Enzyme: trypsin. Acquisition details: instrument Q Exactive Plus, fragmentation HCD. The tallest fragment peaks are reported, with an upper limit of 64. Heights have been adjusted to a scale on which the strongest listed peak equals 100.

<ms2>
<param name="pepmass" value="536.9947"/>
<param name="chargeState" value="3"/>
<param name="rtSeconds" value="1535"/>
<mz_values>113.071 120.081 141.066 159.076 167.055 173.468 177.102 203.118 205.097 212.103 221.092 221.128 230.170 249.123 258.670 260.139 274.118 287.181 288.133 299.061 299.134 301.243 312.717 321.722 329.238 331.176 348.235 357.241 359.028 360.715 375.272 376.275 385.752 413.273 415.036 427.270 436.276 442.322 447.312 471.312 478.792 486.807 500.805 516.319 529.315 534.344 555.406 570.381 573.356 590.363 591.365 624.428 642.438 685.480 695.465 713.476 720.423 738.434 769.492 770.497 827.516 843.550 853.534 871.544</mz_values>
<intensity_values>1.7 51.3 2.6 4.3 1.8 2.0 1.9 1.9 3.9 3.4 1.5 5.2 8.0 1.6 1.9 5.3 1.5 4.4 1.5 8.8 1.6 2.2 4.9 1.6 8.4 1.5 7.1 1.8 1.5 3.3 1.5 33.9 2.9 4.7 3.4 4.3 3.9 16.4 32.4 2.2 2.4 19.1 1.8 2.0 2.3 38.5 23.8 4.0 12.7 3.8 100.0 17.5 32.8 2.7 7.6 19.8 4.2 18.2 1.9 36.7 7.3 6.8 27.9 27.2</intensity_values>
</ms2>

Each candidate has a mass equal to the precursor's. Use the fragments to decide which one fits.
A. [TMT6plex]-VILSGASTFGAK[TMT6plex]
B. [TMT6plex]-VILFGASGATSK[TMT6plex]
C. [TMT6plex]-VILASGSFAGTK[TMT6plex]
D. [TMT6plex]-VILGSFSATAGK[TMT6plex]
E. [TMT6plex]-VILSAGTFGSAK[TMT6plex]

Final answer: E, [TMT6plex]-VILSAGTFGSAK[TMT6plex]. Matched ions (b and y): 7 for A, 4 for B, 7 for C, 4 for D and 12 for E.

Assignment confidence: secure
Fragment ions:
376.275,y1 +K[TMT6plex]
447.312,y2 +A
534.344,y3 +S
591.365,y4 +G
738.434,y5 +F
329.238,b1 +[TMT6plex]-V
442.322,b2 +I
555.406,b3 +L
642.438,b4 +S
713.476,b5 +A
770.497,b6 +G
871.544,b7 +T
258.670,y3-H2O++
573.356,y4-H2O
287.181,y4-H2O++
720.423,y5-H2O
360.715,y5-H2O++
624.428,b4-H2O
695.465,b5-H2O
853.534,b7-H2O
301.243,a1
685.480,a5
843.550,a7
141.066,SA-H2O internal
159.076,SA internal
177.102,FG-CO internal
205.097,FG internal
221.128,TF-CO internal
249.123,TF internal
120.081,imm(F)
230.170,cleaved tag